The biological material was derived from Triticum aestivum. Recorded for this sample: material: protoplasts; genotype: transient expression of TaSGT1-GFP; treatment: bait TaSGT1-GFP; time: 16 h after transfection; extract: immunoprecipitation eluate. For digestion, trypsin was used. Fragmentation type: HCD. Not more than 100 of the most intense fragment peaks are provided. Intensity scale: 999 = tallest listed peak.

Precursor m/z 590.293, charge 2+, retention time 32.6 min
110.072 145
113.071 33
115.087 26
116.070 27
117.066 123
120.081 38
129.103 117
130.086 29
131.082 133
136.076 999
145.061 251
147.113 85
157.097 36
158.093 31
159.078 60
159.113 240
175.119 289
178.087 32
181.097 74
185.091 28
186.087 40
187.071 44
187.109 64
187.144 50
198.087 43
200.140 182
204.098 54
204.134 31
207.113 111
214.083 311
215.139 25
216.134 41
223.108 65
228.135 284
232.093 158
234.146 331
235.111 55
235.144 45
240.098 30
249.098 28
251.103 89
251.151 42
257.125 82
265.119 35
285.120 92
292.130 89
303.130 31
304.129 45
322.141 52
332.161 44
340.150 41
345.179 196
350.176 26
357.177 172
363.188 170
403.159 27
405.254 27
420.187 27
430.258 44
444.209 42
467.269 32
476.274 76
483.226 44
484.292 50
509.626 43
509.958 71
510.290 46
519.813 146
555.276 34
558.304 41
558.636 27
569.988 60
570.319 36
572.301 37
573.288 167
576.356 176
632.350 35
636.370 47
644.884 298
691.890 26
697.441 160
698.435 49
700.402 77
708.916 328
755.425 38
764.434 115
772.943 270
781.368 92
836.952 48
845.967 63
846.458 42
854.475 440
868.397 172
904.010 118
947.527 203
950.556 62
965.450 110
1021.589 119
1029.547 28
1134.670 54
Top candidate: LTPSGYEWAR
Conf.: 90%
Next best: none
Modifications: none
Molecular formula: C54H78N14O16
Bond coverage: 4 of 9
Marked peaks:
m/z 136.076: immonium Y
m/z 158.093: y1-NH3
m/z 175.119: y1
m/z 187.144: a2
m/z 215.139: b2
m/z 483.226: y8++
m/z 781.368: y6
m/z 868.397: y7
m/z 965.450: y8